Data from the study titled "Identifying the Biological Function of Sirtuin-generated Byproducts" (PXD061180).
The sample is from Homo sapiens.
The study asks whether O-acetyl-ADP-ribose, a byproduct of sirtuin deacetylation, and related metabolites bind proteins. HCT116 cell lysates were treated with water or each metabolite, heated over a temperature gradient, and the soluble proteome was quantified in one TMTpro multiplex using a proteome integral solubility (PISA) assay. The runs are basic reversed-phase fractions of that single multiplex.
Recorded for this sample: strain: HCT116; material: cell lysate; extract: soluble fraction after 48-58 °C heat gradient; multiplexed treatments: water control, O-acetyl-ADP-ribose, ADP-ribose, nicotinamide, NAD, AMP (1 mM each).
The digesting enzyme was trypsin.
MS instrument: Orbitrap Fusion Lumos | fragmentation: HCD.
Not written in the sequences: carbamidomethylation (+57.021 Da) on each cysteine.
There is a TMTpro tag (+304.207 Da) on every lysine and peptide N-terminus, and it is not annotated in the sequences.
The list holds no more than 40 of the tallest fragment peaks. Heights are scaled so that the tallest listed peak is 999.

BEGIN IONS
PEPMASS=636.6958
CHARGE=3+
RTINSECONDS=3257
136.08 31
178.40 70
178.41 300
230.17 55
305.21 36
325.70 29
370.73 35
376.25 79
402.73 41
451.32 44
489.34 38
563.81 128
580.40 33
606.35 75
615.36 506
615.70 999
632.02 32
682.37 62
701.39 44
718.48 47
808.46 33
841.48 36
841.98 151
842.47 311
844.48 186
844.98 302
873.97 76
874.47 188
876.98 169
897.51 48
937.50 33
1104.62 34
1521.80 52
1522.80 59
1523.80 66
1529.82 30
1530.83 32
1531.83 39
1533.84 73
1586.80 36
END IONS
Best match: no confident match
Neutral mass: 1907.066 Da